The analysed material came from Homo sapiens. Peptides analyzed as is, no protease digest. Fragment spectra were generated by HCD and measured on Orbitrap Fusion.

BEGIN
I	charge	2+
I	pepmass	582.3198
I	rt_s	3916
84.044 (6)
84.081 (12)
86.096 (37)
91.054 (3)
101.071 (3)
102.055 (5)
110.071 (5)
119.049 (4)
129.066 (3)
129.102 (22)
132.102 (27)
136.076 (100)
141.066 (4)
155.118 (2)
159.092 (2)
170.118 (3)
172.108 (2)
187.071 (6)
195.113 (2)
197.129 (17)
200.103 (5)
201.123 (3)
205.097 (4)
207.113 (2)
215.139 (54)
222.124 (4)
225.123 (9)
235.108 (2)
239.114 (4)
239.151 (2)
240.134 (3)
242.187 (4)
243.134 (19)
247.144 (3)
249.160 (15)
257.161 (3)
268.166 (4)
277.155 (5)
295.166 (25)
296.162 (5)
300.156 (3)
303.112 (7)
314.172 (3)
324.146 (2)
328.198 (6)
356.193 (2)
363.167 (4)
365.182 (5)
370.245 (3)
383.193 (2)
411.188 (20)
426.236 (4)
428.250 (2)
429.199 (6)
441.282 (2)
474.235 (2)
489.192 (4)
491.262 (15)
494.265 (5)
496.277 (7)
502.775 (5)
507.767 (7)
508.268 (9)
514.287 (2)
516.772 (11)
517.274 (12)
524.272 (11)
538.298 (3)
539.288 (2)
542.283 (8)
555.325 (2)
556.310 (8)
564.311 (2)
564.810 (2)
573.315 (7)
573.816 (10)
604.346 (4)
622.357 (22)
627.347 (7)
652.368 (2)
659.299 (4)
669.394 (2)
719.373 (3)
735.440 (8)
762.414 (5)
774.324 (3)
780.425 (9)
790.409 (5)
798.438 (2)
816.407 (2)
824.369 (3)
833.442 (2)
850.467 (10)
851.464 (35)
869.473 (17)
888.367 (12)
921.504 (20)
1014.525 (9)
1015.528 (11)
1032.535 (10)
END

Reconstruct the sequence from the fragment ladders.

From precursor m/z 582.3198 and charge 2+, the neutral mass comes to 1162.625 Da.

y ladder from the C-terminus, baseline water + proton = 19.018:
y1 132.102: +113.084 = L/I
y2 295.166: +163.064 = Y
y4 494.265: +199.099 = a gap that could be A + Q
y5 622.357: +128.092 = K
y6 735.440: +113.083 = L/I
y7 850.467: +115.027 = D
y8 921.504: +71.037 = A
Mass difference, last y ion to MH+: 242.13 = a gap that could be E + L/I, or K + N

In the b series, reading runs from the N-terminus and begins at a proton (1.007):
b2 243.134: +242.127 = a gap that could be E + L/I, or K + N
b3 314.172: +71.038 = A
b4 429.199: +115.027 = D
b5 542.283: +113.084 = L/I
b7 798.438: +256.155 = a gap that could be K + Q
b8 869.473: +71.035 = A
b9 1032.535: +163.062 = Y
What remains between the final b ion and the whole peptide (MH+, less water)? 113.09 = L/I

Joining the ladders at b 798.438 and y 494.265: 128.06 = Q

Reading, N- to C-terminus: [242.127]ADLKQAYL (unresolved stretches are given as masses). Any L could be I.

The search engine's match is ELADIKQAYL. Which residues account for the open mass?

- EL: calculated 242.127, observed 242.127
Calculated mass 1162.623 Da; observed 1162.625 Da.

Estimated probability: 99%
Peak assignments: 84.044 Imm-E-H2O, 84.081 Imm-K-NH3, 86.096 Imm-L/I, 101.071 Imm-Q, 102.055 a1, 132.102 y1, 136.076 Imm-Y, 172.108 int. QA-CO, 187.071 int. AD, 200.103 int. QA, 207.113 int. AY-CO, 215.139 a2, 225.123 b2-H2O, 235.108 int. AY, 242.187 int. IK, 243.134 b2, 257.161 int. KQ, 277.155 y2-H2O, 295.166 y2, 296.162 b3-H2O, 300.156 int. LAD, 314.172 b3, 328.198 int. KQA, 363.167 int. QAY, 370.245 int. IKQ, 411.188 b4-H2O, 426.236 b8-H2O++, 428.250 int. ADIK, 429.199 b4, 441.282 int. IKQA, 491.262 int. KQAY, 494.265 y4, 507.767 b9-H2O++, 508.268 b9-H2O++ isotope, 514.287 a5, 516.772 b9++, 517.274 b9++ isotope, 524.272 b5-H2O, 542.283 b5, 573.315 parent-H2O++, 622.357 y5, 652.368 b6-H2O, 735.440 y6, 780.425 b7-H2O, 798.438 b7, 833.442 y7-NH3, 850.467 y7, 851.464 b8-H2O, 869.473 b8, 921.504 y8, 1014.525 b9-H2O, 1015.528 b9-H2O isotope, 1032.535 b9